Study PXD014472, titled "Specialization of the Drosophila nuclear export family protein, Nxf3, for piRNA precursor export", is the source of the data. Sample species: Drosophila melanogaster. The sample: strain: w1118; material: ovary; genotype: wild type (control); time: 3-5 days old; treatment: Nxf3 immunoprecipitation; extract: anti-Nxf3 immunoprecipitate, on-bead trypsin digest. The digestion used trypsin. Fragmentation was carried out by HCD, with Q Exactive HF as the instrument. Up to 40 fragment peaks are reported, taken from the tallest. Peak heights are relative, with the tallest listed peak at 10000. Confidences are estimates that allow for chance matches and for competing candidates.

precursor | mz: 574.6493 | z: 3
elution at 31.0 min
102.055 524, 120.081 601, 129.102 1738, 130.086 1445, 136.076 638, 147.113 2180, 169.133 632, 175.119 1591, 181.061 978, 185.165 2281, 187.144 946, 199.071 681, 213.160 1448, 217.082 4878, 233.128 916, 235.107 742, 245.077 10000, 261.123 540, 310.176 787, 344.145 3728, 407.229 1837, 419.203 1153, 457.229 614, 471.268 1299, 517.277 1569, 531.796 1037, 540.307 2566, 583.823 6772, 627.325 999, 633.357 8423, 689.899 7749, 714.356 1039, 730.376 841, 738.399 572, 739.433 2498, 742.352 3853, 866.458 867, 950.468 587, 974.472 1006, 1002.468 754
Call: DEVLVSPVQQRPQAR - 99%
Modified residues: none
Calculated monoisotopic mass: 1720.9220 Da
Precursor mass error: +2.3 ppm
Matched intensity: 69%
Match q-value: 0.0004
Neutral mass: 1720.926 Da
Ion assignments: y1 = 175.119, y4 = 471.268, y9++ = 540.307, y10++ = 583.823, y11++ = 633.357, y12++ = 689.899, y13++ = 739.433, b2 = 245.077, b3 = 344.145, b4 = 457.229, y6-NH3 = 738.399, y7-NH3 = 866.458, y9-NH3++ = 531.796, b13-NH3++ = 730.376, a2 = 217.082, VL-CO internal = 185.165, VL internal = 213.160, immonium E = 102.055
Apparently also in the isolation window: DFRPPEPYK, charge 2, m/z 574.79; its peaks: y1 = 147.113, y2 = 310.176, y3 = 407.229, b3 = 419.203, b6 = 742.352, b8 = 1002.468